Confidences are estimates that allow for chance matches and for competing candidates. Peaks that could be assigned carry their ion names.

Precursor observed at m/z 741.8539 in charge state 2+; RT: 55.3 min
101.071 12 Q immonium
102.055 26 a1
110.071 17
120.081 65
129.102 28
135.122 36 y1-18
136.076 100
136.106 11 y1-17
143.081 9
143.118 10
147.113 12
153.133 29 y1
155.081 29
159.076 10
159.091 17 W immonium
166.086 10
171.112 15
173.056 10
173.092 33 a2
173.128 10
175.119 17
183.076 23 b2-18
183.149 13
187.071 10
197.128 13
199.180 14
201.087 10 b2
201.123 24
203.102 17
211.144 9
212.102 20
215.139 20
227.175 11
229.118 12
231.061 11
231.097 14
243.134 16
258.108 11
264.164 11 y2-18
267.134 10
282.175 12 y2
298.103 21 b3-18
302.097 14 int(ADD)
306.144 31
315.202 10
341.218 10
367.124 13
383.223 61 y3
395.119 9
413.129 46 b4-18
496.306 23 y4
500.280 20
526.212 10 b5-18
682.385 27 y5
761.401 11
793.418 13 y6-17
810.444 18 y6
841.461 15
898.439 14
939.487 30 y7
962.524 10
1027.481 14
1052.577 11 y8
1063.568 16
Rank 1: EADDLEQWITEK[Label:13C(6)] - 99%
Modified residues: a heavy SILAC label on K12
Monoisotopic mass: 1481.6981 Da
Share of listed intensity explained: 40%
Protein: Spectrin beta chain, erythrocytic (Sptb, P15508)
Taxon: Mus musculus
Neutral mass: 1481.693 Da
Residues the ladder does not order: E1-A2

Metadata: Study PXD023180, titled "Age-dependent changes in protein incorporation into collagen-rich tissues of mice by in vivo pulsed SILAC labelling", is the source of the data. Sample from Mus musculus. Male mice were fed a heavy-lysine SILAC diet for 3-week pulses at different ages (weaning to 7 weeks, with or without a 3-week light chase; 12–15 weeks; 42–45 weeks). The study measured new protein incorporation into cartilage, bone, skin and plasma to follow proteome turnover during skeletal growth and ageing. Conditions of this sample: treatment: pulsed SILAC heavy lysine diet. Proteolytic enzyme: trypsin. These are HCD spectra.